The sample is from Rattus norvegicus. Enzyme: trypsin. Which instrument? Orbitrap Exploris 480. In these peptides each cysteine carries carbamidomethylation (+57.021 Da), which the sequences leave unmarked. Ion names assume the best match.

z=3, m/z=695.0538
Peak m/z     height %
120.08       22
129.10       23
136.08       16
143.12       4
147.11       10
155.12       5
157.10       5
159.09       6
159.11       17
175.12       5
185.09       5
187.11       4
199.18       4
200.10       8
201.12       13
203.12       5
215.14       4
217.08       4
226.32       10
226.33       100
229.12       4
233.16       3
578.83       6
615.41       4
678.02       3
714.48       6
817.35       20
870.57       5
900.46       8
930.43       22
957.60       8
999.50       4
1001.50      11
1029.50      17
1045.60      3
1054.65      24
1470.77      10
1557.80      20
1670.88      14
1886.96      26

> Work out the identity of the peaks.
ion	m/z
y10	1054.65
y1-H2O	129.10
b8	930.43
b7	817.35
b9	1029.50
a2	201.12
a9	1001.50
y1	147.11
y9	957.60
y6	714.48
y8	870.57
y5	615.41
b2	229.12

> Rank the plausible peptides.
1) DIMERGDLVPSGVVLELLK (almost certain)
Probable co-eluting peptide: AQSELSGAADEAARAEIQIR, 3+, precursor 696.02. Ions: y1 175.12, b2 200.10, y14 1470.77, y15 1557.80, y16 1670.88, y18 1886.96